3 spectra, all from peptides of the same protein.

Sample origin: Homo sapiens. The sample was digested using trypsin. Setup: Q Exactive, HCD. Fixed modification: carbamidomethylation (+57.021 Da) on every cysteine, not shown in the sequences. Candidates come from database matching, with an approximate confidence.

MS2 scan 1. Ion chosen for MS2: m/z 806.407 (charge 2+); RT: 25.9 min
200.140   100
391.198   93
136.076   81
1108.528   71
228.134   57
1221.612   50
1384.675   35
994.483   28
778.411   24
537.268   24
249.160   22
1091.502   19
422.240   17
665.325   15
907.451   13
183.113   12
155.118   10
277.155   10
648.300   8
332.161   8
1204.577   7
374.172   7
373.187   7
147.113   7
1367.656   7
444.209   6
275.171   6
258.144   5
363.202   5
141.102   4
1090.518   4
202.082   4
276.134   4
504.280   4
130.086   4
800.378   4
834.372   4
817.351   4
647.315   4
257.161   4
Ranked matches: {"NLYINSELQDFQK": "99%"}
Matched peaks: 130.086 y1-17, 136.076 Imm-Y, 147.113 y1, 200.140 a2, 202.082 int(NS), 228.134 b2, 249.160 int(LY-28), 257.161 y2-18, 258.144 y2-17, 275.171 y2, 276.134 int(FQ), 277.155 int(LY), 363.202 a3, 373.187 b3-18, 374.172 b3-17, 391.198 b3, 422.240 y3, 444.209 int(INSE), 504.280 b4, 537.268 y4, 647.315 y5-18, 648.300 y5-17, 665.325 y5, 778.411 y6, 907.451 y7, 994.483 y8, 1090.518 y9-18, 1091.502 y9-17, 1108.528 y9, 1204.577 y10-17, 1221.612 y10, 1367.656 y11-17, 1384.675 y11

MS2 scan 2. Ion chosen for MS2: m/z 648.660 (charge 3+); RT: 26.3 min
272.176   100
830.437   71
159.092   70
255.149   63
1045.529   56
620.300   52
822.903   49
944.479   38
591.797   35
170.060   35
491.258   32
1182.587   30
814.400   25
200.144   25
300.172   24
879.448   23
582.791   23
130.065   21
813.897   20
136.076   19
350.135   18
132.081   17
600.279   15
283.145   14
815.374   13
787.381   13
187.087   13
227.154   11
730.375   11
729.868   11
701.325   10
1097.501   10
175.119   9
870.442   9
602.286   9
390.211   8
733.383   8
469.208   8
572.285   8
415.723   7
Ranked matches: {"WLADYLHTNPIETSGAR": "99%"}
Matched peaks: 136.076 Imm-Y, 159.092 Imm-W, 175.119 y1, 272.176 a2, 300.172 b2, 350.135 int(ADY), 390.211 y4, 415.723 y8^2, 491.258 y5, 582.791 y11-18^2, 591.797 y11^2, 602.286 y6-18, 620.300 y6, 729.868 y13^2, 730.375 y13^2 13C, 733.383 y7, 787.381 y14^2, 813.897 y15-18^2, 814.400 y15-18^2 13C, 822.903 y15^2, 830.437 y8, 870.442 y16-18^2, 879.448 y16^2, 944.479 y9, 1045.529 y10, 1097.501 b9-17, 1182.587 y11

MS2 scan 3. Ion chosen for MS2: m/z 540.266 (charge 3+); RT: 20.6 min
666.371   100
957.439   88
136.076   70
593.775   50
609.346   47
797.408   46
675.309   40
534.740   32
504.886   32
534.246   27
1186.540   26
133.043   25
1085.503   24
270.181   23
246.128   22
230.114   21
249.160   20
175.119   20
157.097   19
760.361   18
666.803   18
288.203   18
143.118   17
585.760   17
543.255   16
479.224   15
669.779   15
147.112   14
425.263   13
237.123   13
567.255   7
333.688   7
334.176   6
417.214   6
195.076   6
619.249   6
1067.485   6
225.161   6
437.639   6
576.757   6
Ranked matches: {"VGLYTQCMGPSHLR": "99%"}
Matched peaks: 133.043 Imm-C(cam), 136.076 Imm-Y, 157.097 b2, 175.119 y1, 230.114 int(TQ), 270.181 b3, 288.203 y2, 333.688 y6^2, 334.176 int(GLY), 425.263 y3, 479.224 y8^2, 534.246 y9-18^2, 534.740 y9-17^2, 543.255 y9^2, 593.775 y10^2, 609.346 y5, 666.371 y6, 675.309 y11^2, 760.361 y13^2, 797.408 y7, 957.439 y8, 1067.485 y9-18, 1085.503 y9, 1186.540 y10

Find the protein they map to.
Slit homolog 2 protein (SLIT2, O94813).